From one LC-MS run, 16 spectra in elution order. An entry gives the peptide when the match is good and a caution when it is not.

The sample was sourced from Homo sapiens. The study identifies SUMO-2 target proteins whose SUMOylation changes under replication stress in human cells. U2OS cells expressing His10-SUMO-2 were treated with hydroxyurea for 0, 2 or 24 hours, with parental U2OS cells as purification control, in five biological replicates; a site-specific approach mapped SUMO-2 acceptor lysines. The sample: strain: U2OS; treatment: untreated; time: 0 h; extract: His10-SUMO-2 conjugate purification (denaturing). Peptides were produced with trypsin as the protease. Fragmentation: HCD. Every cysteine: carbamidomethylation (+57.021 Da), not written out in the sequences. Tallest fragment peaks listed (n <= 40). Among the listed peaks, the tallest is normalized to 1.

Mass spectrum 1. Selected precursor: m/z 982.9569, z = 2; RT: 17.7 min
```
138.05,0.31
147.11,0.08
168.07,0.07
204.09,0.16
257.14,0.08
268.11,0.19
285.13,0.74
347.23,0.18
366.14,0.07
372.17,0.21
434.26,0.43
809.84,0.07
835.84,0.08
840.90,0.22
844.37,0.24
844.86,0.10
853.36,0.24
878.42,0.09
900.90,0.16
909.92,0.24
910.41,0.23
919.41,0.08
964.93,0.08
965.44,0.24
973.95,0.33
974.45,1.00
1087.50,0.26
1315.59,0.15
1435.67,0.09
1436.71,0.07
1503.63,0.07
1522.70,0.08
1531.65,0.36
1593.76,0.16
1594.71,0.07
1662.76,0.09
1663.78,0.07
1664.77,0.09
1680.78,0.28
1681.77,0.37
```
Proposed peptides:
  FHSASASRNEGGNSESSLK	very strong, 99%
Fragment matches: 147.11 -> y1, 257.14 -> a2, 285.13 -> b2, 347.23 -> y3, 372.17 -> b3, 434.26 -> y4, 809.84 -> b16(2+), 840.90 -> y17(2+), 844.37 -> b17-18(2+), 844.86 -> b17-17(2+), 853.36 -> b17(2+), 878.42 -> y9, 900.90 -> b18-18(2+), 909.92 -> b18(2+), 973.95 -> precursor-18(2+), 974.45 -> precursor-17(2+), 1087.50 -> b10, 1315.59 -> b13, 1435.67 -> y14, 1522.70 -> y15, 1531.65 -> b15, 1593.76 -> y16, 1662.76 -> y17-18, 1663.78 -> y17-17, 1680.78 -> y17, 1681.77 -> y17 13C

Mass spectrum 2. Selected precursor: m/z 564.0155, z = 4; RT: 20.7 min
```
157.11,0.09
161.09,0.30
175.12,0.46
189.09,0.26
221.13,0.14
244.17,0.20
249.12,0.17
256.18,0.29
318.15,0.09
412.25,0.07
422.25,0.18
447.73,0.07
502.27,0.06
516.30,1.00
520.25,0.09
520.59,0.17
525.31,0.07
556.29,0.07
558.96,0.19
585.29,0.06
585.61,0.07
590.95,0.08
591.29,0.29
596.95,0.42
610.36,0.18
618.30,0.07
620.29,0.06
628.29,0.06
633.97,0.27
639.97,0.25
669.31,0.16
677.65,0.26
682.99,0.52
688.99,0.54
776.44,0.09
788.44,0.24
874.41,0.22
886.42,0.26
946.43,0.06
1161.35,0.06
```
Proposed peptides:
  STFETEHAGQRDRYDRER	strong, 90%
Fragment matches: 157.11 -> y1-18, 161.09 -> a2, 175.12 -> y1, 189.09 -> b2, 318.15 -> b3-18, 447.73 -> y6(2+), 520.25 -> y12(3+), 520.59 -> y12(3+) 13C, 596.95 -> y14(3+), 639.97 -> y15(3+), 688.99 -> y16(3+), 886.42 -> y14-17(2+)

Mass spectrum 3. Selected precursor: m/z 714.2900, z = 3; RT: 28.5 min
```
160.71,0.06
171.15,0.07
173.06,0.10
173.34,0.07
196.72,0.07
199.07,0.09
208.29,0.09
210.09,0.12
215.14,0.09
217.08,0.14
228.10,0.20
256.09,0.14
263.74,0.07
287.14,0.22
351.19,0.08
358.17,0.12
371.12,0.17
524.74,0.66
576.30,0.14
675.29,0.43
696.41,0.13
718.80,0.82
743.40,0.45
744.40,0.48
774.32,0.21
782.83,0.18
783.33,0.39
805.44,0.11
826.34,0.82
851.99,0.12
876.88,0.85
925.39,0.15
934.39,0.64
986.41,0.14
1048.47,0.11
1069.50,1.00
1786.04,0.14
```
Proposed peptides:
  DGTDTSQSGEDGGCWQRER	strong, 90%
Fragment matches: 173.06 -> b2, 199.07 -> int. TD-18, 217.08 -> int. TD, 256.09 -> b3-18, 287.14 -> y2-17, 371.12 -> b4-18, 524.74 -> y8(2+), 675.29 -> y11(2+), 718.80 -> y12(2+), 774.32 -> y13-17(2+), 782.83 -> y13(2+), 826.34 -> y14(2+), 876.88 -> y15(2+), 925.39 -> y16-18(2+), 934.39 -> y16(2+), 1048.47 -> y8

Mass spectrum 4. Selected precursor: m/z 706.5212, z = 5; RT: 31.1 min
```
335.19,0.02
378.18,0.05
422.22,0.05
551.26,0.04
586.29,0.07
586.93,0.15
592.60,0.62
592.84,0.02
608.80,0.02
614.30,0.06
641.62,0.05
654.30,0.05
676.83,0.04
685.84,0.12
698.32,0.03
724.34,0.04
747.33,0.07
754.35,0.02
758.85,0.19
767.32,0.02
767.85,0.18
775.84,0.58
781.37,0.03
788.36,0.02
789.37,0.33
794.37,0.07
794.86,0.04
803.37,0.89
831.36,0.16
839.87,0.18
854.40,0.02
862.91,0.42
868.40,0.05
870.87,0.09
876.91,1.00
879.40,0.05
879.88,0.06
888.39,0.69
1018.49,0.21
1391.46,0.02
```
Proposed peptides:
  NLSRDNRQENYGSAFPQGGENRNENEESTSK at M+1	strong, 90%
Fragment matches: 335.19 -> y3, 422.22 -> y4, 551.26 -> y5, 586.29 -> b5, 592.60 -> y16(3+), 614.30 -> b10(2+), 641.62 -> y17(3+), 654.30 -> y11(2+), 724.34 -> b12(2+), 747.33 -> y13(2+), 758.85 -> b13-18(2+), 767.32 -> y14-17(2+), 767.85 -> b13(2+), 775.84 -> y14(2+), 794.37 -> b14-18(2+), 794.86 -> b14-17(2+), 803.37 -> b14(2+), 831.36 -> y15-17(2+), 839.87 -> y15(2+), 868.40 -> b15-17(2+), 876.91 -> b15(2+), 879.88 -> y16-17(2+), 888.39 -> y16(2+)

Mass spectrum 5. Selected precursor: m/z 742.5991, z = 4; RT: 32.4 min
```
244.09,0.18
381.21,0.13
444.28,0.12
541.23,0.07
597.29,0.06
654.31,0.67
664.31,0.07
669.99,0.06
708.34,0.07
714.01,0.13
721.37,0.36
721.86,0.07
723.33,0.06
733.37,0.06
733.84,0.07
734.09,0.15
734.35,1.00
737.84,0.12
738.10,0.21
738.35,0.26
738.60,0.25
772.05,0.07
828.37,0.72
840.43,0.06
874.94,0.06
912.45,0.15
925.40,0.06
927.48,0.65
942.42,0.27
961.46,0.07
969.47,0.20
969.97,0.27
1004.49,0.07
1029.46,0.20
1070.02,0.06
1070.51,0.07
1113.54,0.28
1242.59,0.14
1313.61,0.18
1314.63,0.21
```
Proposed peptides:
  DQNENRWQNRKPLSGNSNSSGSESFK at M+1	strong, 90%
Fragment matches: 244.09 -> b2, 381.21 -> y3, 597.29 -> y5, 654.31 -> y6, 723.33 -> y7-18, 737.84 -> precursor-18(4+), 738.10 -> precursor-17(4+), 738.35 -> precursor-17(4+) 13C, 738.60 -> precursor-17(4+) 13C2, 828.37 -> y8, 840.43 -> b13(2+), 874.94 -> b14-18(2+), 912.45 -> b15(2+), 925.40 -> b7-18, 942.42 -> y9, 969.47 -> b16(2+), 969.97 -> b16(2+) 13C, 1004.49 -> b17-17(2+), 1029.46 -> y10, 1070.02 -> b18(2+), 1113.54 -> b19(2+)

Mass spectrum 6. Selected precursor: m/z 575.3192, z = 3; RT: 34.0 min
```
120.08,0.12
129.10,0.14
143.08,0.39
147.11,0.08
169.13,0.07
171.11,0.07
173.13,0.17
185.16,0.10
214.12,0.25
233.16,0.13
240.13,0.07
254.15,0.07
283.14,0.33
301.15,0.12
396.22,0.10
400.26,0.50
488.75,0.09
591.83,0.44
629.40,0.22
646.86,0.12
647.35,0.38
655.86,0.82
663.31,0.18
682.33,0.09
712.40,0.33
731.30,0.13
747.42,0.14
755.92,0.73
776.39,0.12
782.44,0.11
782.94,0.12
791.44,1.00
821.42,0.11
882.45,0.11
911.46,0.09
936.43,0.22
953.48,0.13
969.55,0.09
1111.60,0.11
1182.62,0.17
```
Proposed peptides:
  (+43.01)-VASIQGRPQDTKPGVK	very strong, 99%
Fragment matches: 129.10 -> y1-18, 143.08 -> b1, 147.11 -> y1, 214.12 -> b2, 254.15 -> int. PGV, 283.14 -> b3-18, 301.15 -> b3, 396.22 -> b4-18, 400.26 -> y4, 591.83 -> y11(2+), 629.40 -> y6, 646.86 -> y12-18(2+), 647.35 -> y12-17(2+), 655.86 -> y12(2+), 712.40 -> y13(2+), 755.92 -> y14(2+), 782.44 -> y15-18(2+), 782.94 -> y15-18(2+) 13C, 791.44 -> y15(2+)

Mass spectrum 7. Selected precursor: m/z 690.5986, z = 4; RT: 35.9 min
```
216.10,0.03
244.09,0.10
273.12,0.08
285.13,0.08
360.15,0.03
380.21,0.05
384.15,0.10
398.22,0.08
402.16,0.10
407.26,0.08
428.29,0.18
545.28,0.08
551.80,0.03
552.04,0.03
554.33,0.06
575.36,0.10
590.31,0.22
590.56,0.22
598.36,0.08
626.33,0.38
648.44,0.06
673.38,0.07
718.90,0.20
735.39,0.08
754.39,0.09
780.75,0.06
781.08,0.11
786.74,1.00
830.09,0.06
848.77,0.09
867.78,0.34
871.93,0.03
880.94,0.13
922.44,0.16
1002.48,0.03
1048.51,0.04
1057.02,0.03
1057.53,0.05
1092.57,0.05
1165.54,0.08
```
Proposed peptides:
  SAGGEPGPEAGRAADGGERPLAASPPGTVK	strong, 90%
Fragment matches: 216.10 -> b3, 244.09 -> int. GGE, 273.12 -> b4, 384.15 -> b5-18, 402.16 -> b5, 598.36 -> y6, 718.90 -> y15(2+), 735.39 -> y23(3+), 754.39 -> y24(3+), 786.74 -> y25(3+), 848.77 -> y27(3+), 867.78 -> y28(3+), 1002.48 -> b22(2+)

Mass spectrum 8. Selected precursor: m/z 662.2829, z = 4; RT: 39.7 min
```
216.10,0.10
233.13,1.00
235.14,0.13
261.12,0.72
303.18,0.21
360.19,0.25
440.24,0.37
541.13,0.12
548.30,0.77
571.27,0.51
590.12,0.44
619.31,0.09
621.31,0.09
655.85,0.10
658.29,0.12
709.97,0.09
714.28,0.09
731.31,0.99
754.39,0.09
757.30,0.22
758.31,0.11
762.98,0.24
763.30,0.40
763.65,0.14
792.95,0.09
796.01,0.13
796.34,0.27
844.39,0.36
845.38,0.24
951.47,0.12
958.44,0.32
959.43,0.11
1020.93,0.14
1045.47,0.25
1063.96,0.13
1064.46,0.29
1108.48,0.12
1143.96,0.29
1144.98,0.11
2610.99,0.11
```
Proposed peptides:
  PYVCSECGRGFSNSSNLCMHQR	strong, 90%
Fragment matches: 233.13 -> a2, 261.12 -> b2, 303.18 -> y2, 360.19 -> b3, 440.24 -> y3, 571.27 -> y4, 658.29 -> y11-18(2+), 714.28 -> y5-17, 731.31 -> y5, 762.98 -> y19(3+), 796.01 -> y20(3+), 796.34 -> y20(3+) 13C, 844.39 -> y6, 958.44 -> y7, 1045.47 -> y8, 1063.96 -> y18(2+), 1064.46 -> y18(2+) 13C, 1143.96 -> y19(2+)

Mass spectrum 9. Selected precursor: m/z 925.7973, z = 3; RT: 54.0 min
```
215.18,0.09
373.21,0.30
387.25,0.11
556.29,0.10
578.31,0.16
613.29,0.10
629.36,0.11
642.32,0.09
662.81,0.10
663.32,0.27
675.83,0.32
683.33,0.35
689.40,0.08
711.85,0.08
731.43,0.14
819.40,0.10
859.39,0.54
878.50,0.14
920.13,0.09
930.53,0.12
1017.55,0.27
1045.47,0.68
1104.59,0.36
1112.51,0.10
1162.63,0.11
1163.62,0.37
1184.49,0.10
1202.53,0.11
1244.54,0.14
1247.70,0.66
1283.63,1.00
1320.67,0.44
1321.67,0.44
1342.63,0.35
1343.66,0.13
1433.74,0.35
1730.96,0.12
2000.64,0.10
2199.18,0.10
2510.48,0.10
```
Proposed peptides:
  RVGAGDTSDWPTVLSESSTTVAGKPEK	strong, 90%
Fragment matches: 373.21 -> y3, 556.29 -> b6, 613.29 -> b12-18(2+), 629.36 -> y6, 662.81 -> b13-18(2+), 859.39 -> b9, 920.13 -> precursor-17(3+), 930.53 -> y9, 1017.55 -> y10, 1045.47 -> b10, 1104.59 -> y11, 1320.67 -> y13, 1321.67 -> y13 13C, 1342.63 -> b13, 1433.74 -> y14

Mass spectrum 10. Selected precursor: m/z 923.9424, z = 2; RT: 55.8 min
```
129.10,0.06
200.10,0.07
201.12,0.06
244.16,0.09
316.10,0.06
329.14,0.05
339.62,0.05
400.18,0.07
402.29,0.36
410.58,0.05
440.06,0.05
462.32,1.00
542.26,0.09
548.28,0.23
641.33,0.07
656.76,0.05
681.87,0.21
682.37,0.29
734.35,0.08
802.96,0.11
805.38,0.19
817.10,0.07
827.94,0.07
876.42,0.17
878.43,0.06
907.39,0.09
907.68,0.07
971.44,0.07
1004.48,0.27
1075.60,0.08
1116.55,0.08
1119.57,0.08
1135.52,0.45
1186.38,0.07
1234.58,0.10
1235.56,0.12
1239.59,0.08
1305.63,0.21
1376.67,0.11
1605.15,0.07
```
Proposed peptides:
  AQEAAAAVMQAAAN(+0.98)SAQSR	very strong, 98%
Fragment matches: 200.10 -> b2, 329.14 -> b3, 400.18 -> b4, 542.26 -> b6, 548.28 -> y5, 734.35 -> y7, 805.38 -> y8, 876.42 -> y9, 1004.48 -> y10, 1135.52 -> y11, 1234.58 -> y12, 1305.63 -> y13, 1376.67 -> y14

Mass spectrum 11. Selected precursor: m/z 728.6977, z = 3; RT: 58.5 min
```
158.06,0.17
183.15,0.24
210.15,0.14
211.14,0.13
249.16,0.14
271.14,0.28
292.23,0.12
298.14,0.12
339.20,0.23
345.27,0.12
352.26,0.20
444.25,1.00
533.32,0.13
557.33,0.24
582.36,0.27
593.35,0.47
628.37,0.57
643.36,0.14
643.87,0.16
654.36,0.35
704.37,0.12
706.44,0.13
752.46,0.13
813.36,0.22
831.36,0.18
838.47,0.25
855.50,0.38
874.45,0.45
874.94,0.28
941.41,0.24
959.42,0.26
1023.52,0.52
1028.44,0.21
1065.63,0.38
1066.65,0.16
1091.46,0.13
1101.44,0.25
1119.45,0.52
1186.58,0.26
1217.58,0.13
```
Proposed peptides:
  EGPFREDQCPLQVALPAEK	strong, 90%
Fragment matches: 183.15 -> int. PL-28, 211.14 -> int. PL, 298.14 -> int. PAE, 339.20 -> int. PLQ, 444.25 -> y4, 533.32 -> y10(2+), 557.33 -> y5, 628.37 -> y6, 813.36 -> b7-18, 831.36 -> b7, 838.47 -> y8-17, 855.50 -> y8, 941.41 -> b8-18, 959.42 -> b8, 1065.63 -> y10, 1091.46 -> a9, 1101.44 -> b9-18, 1119.45 -> b9

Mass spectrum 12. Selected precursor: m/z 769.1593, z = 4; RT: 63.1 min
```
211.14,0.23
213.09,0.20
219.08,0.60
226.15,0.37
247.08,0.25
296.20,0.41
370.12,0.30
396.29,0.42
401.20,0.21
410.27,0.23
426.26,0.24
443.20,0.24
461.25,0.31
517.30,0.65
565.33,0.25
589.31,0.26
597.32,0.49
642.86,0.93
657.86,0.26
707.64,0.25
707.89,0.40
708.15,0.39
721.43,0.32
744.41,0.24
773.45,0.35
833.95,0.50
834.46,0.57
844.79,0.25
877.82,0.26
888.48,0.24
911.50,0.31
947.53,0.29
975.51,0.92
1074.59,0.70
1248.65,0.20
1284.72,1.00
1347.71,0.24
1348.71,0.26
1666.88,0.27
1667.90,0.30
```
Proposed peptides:
  DMPVVTAEPEPKIPDVAPIVSDQKPSVSK	strong, 90%
Fragment matches: 211.14 -> int. IP, 213.09 -> int. PD, 219.08 -> a2, 226.15 -> int. PK, 247.08 -> b2, 296.20 -> int. PVV, 401.20 -> int. VTAE, 443.20 -> b4, 517.30 -> y5, 565.33 -> int. PEPKI, 597.32 -> int. PVVTAE, 642.86 -> y12(2+), 707.64 -> y27(4+), 707.89 -> y27(4+) 13C, 708.15 -> y27(4+) 13C2, 744.41 -> y21(3+), 773.45 -> y7, 833.95 -> y16(2+), 834.46 -> y16(2+) 13C, 844.79 -> y24(3+), 877.82 -> y25(3+), 888.48 -> y8, 975.51 -> y9, 1074.59 -> y10, 1284.72 -> y12, 1666.88 -> y16, 1667.90 -> y16 13C

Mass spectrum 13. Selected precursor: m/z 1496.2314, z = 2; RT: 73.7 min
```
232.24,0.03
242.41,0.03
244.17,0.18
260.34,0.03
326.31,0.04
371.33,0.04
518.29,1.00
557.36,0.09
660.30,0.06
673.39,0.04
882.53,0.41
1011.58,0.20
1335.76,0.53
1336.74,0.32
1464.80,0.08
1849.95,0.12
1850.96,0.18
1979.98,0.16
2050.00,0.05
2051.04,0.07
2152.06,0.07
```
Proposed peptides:
  NTQGYLYTAEGAQ(+0.98)EEPQVEPLDLSLPK	moderate, 80%
Fragment matches: 244.17 -> y2, 557.36 -> y5, 660.30 -> b6-17, 882.53 -> y8, 1011.58 -> y9, 1335.76 -> y12, 1464.80 -> y13, 1850.96 -> y17, 1979.98 -> y18, 2051.04 -> y19, 2152.06 -> y20

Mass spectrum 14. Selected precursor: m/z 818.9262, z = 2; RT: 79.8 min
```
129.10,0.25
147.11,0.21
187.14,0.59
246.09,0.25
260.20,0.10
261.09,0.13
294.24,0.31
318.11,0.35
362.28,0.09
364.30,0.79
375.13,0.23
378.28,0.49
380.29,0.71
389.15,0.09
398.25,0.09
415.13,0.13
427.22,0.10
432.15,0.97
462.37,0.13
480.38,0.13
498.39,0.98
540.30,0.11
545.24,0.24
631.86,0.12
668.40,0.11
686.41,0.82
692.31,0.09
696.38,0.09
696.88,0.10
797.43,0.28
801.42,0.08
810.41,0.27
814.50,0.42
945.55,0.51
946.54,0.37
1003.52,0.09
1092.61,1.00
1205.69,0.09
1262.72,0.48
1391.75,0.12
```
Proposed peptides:
  (+43.01)-AMEGIFMKPSELLK	very strong, 99%
Fragment matches: 129.10 -> y1-18, 147.11 -> y1, 246.09 -> b2, 260.20 -> y2, 261.09 -> int. ME, 318.11 -> int. MEG, 375.13 -> b3, 427.22 -> int. PSEL, 432.15 -> b4, 540.30 -> int. PSELL, 545.24 -> b5, 631.86 -> y11(2+), 668.40 -> y6-18, 686.41 -> y6, 692.31 -> b6, 696.38 -> y12(2+), 810.41 -> precursor-17(2+), 814.50 -> y7, 945.55 -> y8, 1092.61 -> y9, 1205.69 -> y10, 1262.72 -> y11, 1391.75 -> y12

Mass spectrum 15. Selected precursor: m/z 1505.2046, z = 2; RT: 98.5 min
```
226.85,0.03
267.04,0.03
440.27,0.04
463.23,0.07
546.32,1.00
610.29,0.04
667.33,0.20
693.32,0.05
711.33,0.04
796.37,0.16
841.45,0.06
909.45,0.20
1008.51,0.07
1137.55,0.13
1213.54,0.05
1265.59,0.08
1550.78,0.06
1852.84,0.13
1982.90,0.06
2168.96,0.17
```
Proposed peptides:
  LDLNGNTLGEEGCEQLQEVLEGFNMAK at M+1	strong, 85%
Fragment matches: 463.23 -> y4, 610.29 -> b6-17, 667.33 -> y6, 711.33 -> b7-17, 796.37 -> y7, 841.45 -> b8, 909.45 -> y8, 1008.51 -> y9, 1137.55 -> y10, 1265.59 -> y11, 1852.84 -> y16, 1982.90 -> b18-18

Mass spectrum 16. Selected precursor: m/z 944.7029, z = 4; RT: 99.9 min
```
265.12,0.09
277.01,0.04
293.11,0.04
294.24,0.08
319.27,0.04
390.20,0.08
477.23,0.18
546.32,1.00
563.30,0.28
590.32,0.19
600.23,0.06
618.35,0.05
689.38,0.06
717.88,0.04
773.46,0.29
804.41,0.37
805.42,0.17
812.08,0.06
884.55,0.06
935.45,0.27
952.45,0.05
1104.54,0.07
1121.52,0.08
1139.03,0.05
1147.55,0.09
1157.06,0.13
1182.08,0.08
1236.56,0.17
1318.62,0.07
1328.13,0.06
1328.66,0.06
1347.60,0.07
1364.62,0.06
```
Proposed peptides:
  EYLDNVQLGHILEREGGWDSVQDWMDVLSGGEK at M+1	strong, 85%
Fragment matches: 265.12 -> a2, 293.11 -> b2, 390.20 -> y4, 477.23 -> y5, 590.32 -> y6, 689.38 -> y7, 804.41 -> y8, 935.45 -> y9, 1121.52 -> y10, 1147.55 -> b20-18(2+), 1236.56 -> y11, 1318.62 -> b23-18(2+), 1347.60 -> y12-17, 1364.62 -> y12